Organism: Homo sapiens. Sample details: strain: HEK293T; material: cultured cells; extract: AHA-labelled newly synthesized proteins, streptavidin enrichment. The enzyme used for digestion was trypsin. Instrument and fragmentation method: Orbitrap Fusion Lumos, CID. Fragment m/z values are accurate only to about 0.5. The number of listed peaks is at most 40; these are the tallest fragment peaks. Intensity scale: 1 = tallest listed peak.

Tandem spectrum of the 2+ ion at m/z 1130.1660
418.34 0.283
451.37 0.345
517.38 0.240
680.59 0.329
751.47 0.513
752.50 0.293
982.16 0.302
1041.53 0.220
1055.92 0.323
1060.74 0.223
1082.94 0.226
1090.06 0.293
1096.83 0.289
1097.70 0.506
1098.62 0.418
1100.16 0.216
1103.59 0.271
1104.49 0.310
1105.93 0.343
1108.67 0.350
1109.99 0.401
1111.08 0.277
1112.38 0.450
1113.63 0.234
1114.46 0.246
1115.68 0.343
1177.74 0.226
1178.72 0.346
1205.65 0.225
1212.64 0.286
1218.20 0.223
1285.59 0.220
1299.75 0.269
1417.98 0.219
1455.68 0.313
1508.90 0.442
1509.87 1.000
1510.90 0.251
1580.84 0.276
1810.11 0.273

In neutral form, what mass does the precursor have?
Result 2258.317 Da; calc: (m/z − 1.00728) × 2.

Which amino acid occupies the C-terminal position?
Lysine, symbol K.

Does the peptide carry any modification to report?
Yes, it is modified: a TMTpro tag on the N-terminus and a TMTpro tag on K16.

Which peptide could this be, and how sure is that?
1. [TMTpro]-LVYAPLSGVGGVLYDK[TMTpro] (high, 99%)

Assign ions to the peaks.
y_1	451.37
y_12	1508.90
b_1	418.34
b_2	517.38
b_3	680.59
b_4	751.47
b_12	1417.98
b_4 isotope	752.50

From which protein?
Ribosome biogenesis protein BMS1 homolog (BMS1, Q14692), residues 334 to 349.

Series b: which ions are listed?
b1, b2, b3, b4 and b12.